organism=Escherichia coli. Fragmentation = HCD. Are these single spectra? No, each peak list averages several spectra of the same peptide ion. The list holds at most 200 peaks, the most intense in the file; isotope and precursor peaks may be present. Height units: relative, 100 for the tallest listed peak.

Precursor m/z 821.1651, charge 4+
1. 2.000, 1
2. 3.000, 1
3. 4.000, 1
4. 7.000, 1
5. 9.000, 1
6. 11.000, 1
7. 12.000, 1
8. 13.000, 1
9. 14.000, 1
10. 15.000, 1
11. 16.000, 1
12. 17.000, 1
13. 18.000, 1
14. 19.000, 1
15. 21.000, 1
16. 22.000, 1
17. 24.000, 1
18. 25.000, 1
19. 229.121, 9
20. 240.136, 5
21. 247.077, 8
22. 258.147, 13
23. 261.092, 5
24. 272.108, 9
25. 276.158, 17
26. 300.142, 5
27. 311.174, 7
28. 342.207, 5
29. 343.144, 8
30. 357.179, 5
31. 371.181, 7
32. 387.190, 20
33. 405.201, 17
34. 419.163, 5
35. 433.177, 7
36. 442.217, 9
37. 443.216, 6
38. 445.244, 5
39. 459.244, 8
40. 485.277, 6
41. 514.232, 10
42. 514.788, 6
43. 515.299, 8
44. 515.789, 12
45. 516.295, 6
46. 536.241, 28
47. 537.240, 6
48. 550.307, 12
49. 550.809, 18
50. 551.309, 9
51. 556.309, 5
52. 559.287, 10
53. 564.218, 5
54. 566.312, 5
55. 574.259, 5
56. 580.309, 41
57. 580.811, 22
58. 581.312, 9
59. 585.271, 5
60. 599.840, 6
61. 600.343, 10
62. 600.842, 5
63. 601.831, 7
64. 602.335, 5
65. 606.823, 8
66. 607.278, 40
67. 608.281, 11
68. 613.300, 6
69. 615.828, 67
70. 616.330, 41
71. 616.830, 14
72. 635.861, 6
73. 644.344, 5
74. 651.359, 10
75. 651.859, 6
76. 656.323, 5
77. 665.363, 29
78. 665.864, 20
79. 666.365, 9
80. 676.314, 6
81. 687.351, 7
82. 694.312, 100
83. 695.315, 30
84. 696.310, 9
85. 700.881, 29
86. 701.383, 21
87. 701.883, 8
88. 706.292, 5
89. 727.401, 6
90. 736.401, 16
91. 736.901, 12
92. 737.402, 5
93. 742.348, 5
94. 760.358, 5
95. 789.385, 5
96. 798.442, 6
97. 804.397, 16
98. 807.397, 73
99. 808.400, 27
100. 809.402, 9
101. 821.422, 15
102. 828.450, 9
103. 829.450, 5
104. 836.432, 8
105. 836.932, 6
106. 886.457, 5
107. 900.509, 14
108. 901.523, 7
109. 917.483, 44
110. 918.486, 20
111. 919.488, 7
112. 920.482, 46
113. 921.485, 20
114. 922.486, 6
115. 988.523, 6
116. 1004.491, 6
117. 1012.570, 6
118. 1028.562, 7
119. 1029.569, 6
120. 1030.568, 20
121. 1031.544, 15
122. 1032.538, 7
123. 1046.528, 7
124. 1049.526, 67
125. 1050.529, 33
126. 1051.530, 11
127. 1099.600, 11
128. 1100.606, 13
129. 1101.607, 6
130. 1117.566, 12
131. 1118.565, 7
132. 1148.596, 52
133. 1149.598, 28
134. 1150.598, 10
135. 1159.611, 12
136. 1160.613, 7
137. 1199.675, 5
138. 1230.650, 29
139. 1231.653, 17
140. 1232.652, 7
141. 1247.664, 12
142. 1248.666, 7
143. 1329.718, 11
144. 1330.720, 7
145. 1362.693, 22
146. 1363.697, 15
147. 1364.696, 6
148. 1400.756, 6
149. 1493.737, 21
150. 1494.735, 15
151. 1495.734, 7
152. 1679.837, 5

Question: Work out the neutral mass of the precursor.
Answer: It is 3280.631 Da, since (m/z − 1.00728) × 4 gives that value.

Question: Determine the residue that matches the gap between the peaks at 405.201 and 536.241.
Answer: The gap is 131.040, which matches methionine (M), residue mass 131.040.

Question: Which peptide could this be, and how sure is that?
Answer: MSITKDQIIEAVAAMSVMDVVELISAMEEK (0.99)

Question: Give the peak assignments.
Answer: 229.121 -> int VE | 247.077 -> int MD | 258.147 -> y2-H2O | 261.092 -> int ME | 276.158 -> y2 | 342.207 -> int VEL | 357.179 -> int DQI | 387.190 -> y3-H2O | 405.201 -> y3 | 419.163 -> int SAME | 433.177 -> int SVMD | 443.216 -> int DVVE | 459.244 -> b8 2+ | 485.277 -> int KDQI | 515.789 -> b9 2+ | 516.295 -> b9 2+ isotope | 536.241 -> y4 | 537.240 -> y4 isotope | 580.309 -> b10 2+ | 580.811 -> b10 2+ isotope | 581.312 -> b10 2+ 2nd isotope | 606.823 -> b11-H2O 2+ | 607.278 -> y5 | 608.281 -> y5 isotope | 615.828 -> b11 2+ | 616.330 -> b11 2+ isotope | 616.830 -> b11 2+ 2nd isotope | 665.363 -> b12 2+ | 665.864 -> b12 2+ isotope | 666.365 -> b12 2+ 2nd isotope | 694.312 -> y6 | 695.315 -> y6 isotope | 696.310 -> y6 2nd isotope | 700.881 -> b13 2+ | 701.383 -> b13 2+ isotope | 701.883 -> b13 2+ 2nd isotope | 727.401 -> b14-H2O 2+ | 736.401 -> b14 2+ | 736.901 -> b14 2+ isotope | 737.402 -> b14 2+ 2nd isotope | 789.385 -> y7-H2O | 804.397 -> b7 | 807.397 -> y7 | 808.400 -> y7 isotope | 809.402 -> y7 2nd isotope | 836.432 -> b16-H2O 2+ | 836.932 -> b16-H2O 2+ isotope | 886.457 -> b17-NH3 2+ | 917.483 -> b8 | 918.486 -> b8 isotope | 919.488 -> b8 2nd isotope | 920.482 -> y8 | 921.485 -> y8 isotope | 922.486 -> y8 2nd isotope | 1030.568 -> b9 | 1049.526 -> y9 | 1050.529 -> y9 isotope | 1051.530 -> y9 2nd isotope | 1148.596 -> y10 | 1149.598 -> y10 isotope | 1150.598 -> y10 2nd isotope | 1159.611 -> b10 | 1160.613 -> b10 isotope | 1230.650 -> b11 | 1231.653 -> b11 isotope | 1232.652 -> b11 2nd isotope | 1247.664 -> y11 | 1248.666 -> y11 isotope | 1329.718 -> b12 | 1330.720 -> b12 isotope | 1362.693 -> y12 | 1363.697 -> y12 isotope | 1364.696 -> y12 2nd isotope | 1400.756 -> b13 | 1493.737 -> y13 | 1494.735 -> y13 isotope | 1495.734 -> y13 2nd isotope | 1679.837 -> y15

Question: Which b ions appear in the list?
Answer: b7, b8, b9, b10, b11, b12, b13 and b14.